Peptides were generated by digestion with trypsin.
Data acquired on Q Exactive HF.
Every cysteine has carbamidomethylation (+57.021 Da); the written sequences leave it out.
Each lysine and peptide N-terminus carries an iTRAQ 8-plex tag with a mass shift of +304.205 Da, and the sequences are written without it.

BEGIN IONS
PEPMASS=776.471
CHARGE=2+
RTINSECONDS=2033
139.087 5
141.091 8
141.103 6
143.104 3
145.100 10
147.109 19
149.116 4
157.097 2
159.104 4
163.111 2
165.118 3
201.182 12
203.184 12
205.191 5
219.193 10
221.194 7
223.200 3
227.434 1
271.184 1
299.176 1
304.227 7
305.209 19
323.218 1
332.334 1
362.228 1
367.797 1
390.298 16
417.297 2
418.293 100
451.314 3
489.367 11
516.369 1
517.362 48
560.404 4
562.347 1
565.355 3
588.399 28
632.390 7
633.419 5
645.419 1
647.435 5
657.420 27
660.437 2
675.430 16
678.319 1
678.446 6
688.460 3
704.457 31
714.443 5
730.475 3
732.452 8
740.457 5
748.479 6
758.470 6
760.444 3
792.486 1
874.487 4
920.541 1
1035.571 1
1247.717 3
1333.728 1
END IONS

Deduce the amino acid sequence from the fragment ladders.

Precursor at m/z 776.471 and 2+, hence neutral mass 1550.927 Da.

y-ion series, C-terminus onward, starting at 19.018 (water plus a proton):
y1 451.314: +432.296 = K(+304.21)
y2 565.355: +114.041 = N
y3 678.446: +113.091 = L/I
y4 792.486: +114.040 = N
y5 920.541: +128.055 = Q
y6 1035.571: +115.030 = D
Remaining mass between the last y ion and MH+: 516.36 = a gap that could be L/I + V, after taking off the terminal +304.21

Reading from the N-terminal end, the b series starts at a proton (1.007):
b1 418.293: +417.286 = L/I with the terminal +304.21
b2 517.362: +99.069 = V
b3 632.390: +115.028 = D
b4 760.444: +128.054 = Q
b5 874.487: +114.043 = N
From the end of the b ladder to the whole peptide (MH+, less water): 659.44 = a stretch of undetermined residues

The sequence assigned to this spectrum is LVDQNLNK, and its computed mass is 1550.924 Da. These steps cannot tell L from I.

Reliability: 99%
Identified fragments: b1 = 418.293, b2 = 517.362, intact tag = 305.209, a1 = 390.298, a2 = 489.367, a4 = 732.452, b3 = 632.390, y3 = 678.446, b5 = 874.487, y1 = 451.314, y2 = 565.355, b4 = 760.444, y4 = 792.486, y5 = 920.541, y6 = 1035.571